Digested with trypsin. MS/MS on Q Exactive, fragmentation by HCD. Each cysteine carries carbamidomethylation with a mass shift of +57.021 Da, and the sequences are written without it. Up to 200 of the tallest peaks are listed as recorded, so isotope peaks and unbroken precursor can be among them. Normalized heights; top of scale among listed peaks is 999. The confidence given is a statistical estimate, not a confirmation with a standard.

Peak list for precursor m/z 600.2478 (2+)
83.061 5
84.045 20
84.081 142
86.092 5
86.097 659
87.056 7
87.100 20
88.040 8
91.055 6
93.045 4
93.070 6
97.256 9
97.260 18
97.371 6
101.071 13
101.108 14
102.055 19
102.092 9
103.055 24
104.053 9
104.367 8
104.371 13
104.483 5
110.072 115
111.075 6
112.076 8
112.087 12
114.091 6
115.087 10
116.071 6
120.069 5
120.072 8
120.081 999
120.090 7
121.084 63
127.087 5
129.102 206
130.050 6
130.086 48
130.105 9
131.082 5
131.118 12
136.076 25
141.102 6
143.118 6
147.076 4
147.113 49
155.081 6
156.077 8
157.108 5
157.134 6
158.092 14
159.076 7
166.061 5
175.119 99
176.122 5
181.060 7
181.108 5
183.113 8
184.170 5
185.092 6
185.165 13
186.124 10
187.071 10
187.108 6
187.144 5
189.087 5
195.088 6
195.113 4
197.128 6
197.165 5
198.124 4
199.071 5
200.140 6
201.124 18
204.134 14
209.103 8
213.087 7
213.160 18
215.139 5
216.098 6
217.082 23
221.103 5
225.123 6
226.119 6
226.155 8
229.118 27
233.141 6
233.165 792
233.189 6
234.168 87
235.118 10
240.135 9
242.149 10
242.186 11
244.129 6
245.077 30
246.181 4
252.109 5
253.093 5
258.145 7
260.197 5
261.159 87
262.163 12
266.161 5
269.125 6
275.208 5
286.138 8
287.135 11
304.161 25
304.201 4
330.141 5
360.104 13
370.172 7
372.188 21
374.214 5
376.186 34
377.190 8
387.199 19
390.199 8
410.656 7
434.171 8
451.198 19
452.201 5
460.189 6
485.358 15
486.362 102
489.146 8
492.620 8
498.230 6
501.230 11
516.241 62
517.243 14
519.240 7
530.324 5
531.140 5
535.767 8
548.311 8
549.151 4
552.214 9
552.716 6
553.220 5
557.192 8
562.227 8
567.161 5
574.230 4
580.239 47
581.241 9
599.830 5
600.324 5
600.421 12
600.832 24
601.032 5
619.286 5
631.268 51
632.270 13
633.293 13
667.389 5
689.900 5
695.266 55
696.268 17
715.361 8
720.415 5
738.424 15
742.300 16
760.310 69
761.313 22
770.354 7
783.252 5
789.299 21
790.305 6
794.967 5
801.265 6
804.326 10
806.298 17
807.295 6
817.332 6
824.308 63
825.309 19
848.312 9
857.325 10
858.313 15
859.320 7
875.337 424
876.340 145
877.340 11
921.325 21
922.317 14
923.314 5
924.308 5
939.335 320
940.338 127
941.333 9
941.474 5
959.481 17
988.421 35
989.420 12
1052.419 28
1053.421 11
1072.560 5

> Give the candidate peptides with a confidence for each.
FIDEDEM(ox)ER 0.99

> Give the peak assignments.
ion	m/z
y1+	175.12
y2+	304.16
y3+	451.20
y4+	580.24
y5+	695.27
y6+	824.31
y7+	939.34
y8+	1052.42
b2+	261.16
b3+	376.19
y1-H2O+	157.11
y1-NH3+	158.09
y2-NH3+	287.14
y3-CH4SO+	387.20
y3-NH3+	434.17
y4-CH4SO+	516.24
y4-H2O+	562.23
y5-CH4SO+	631.27
y6-CH4SO+	760.31
y6-H2O+	806.30
y7-CH4SO+	875.34
y7-H2O+	921.33
y7-NH3+	922.32
y8-CH4SO+	988.42
a2+	233.17
ID-CO internal	201.12
DE-CO internal	217.08
ID internal	229.12
DE internal	245.08
DED internal	360.10
DEDE internal	489.15
immonium E-H2O	84.05
immonium L/I	86.10
immonium D	88.04
immonium E	102.06
immonium M	104.05
immonium R-NH3	112.09
immonium F	120.08
immonium L/I 13C	87.10
immonium F 13C	121.08
y1+ 13C	176.12
a2+ 13C	234.17
b2+ 13C	262.16
b3+ 13C	377.19
y3+ 13C	452.20
y4-CH4SO+ 13C	517.24
y4+ 13C	581.24
y5-CH4SO+ 13C	632.27
y5+ 13C	696.27
y6-CH4SO+ 13C	761.31
y6-H2O+ 13C	807.30
y6+ 13C	825.31
y7-CH4SO+ 13C	876.34
y7-CH4SO+ 13C2	877.34
y7-NH3+ 13C	923.31
y7+ 13C	940.34
y7+ 13C2	941.33
y8-CH4SO+ 13C	989.42
y8+ 13C	1053.42